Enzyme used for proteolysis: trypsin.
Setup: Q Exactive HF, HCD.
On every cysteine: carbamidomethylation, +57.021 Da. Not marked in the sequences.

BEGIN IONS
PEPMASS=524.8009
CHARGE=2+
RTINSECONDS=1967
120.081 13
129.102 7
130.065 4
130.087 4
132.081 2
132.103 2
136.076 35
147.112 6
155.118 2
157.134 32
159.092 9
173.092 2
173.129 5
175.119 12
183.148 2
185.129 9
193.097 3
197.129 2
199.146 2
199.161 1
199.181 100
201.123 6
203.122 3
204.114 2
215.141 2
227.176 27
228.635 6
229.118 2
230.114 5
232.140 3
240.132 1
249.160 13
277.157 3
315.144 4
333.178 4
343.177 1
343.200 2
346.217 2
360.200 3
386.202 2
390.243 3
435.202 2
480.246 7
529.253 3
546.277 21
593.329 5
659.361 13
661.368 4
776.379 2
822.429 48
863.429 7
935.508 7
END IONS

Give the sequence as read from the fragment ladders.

The precursor, m/z 524.8009 with charge state 2+, has neutral mass 1047.587 Da.

The y series goes from the C-terminus, and its starting value is water plus a proton (19.018):
y1 175.119: +156.101 = R
y2 232.140: +57.021 = G
y3 360.200: +128.060 = Q
y4 546.277: +186.077 = W
y5 659.361: +113.084 = L/I
y6 822.429: +163.068 = Y
y7 935.508: +113.079 = L/I
Last y -> MH+ (whole peptide): 113.09 = L/I

b series (read from the N-terminus; start 1.007, a proton):
b2 227.176: +226.169 = possibly L/I + L/I
b3 390.243: +163.067 = Y

Spectrum assigned to IIYIWQGR (calc. 1047.587 Da). The steps do not tell L from I, so the letters chosen there are not shown by the ladders.

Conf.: 0.99
Interpreted peaks:
- 175.119: y1+
- 232.140: y2+
- 360.200: y3+
- 546.277: y4+
- 659.361: y5+
- 822.429: y6+
- 935.508: y7+
- 227.176: b2+
- 390.243: b3+
- 343.177: y3-NH3+
- 529.253: y4-NH3+
- 199.181: a2+
- 249.160: internal IY-CO
- 277.157: internal IY
- 315.144: internal WQ
- 136.076: Y immonium
- 159.092: W immonium